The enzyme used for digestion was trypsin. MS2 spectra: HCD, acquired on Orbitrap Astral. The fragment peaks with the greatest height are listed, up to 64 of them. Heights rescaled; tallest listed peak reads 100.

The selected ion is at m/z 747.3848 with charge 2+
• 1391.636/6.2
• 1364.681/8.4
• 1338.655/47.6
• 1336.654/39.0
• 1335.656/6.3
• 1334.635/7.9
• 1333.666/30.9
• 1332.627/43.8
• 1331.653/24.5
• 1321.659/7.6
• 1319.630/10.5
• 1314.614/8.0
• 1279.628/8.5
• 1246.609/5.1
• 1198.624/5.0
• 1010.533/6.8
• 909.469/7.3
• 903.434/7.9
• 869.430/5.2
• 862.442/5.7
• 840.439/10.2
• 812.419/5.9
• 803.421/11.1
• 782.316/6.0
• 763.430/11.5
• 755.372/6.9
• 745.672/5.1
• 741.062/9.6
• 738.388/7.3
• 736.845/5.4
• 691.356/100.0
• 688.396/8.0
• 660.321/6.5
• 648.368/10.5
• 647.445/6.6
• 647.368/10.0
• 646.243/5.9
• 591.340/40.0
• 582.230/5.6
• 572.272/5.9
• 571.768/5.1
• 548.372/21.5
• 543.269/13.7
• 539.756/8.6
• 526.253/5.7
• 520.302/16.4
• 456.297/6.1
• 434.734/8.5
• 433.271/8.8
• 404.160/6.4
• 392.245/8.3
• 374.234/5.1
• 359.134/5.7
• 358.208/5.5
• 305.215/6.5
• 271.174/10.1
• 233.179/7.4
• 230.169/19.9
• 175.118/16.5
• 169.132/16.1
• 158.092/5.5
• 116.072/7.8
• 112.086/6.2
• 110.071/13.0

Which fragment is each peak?
R-17 immonium	112.09
y1-17	158.09
y1	175.12
y2-17	271.17
whole tag	305.22
y3-17	358.21
b1	392.25
internal GMQS	404.16
b2	520.30
b3	591.34
b4	688.40
y6	691.36
precursor-18^2+	738.39
b5	803.42
y8	903.43

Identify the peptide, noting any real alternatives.
[+304.2071]-SQAPDGMQSLR - 0.98

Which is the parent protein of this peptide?
Non-receptor tyrosine-protein kinase TYK2 (TYK2, P29597), residues 491 to 501.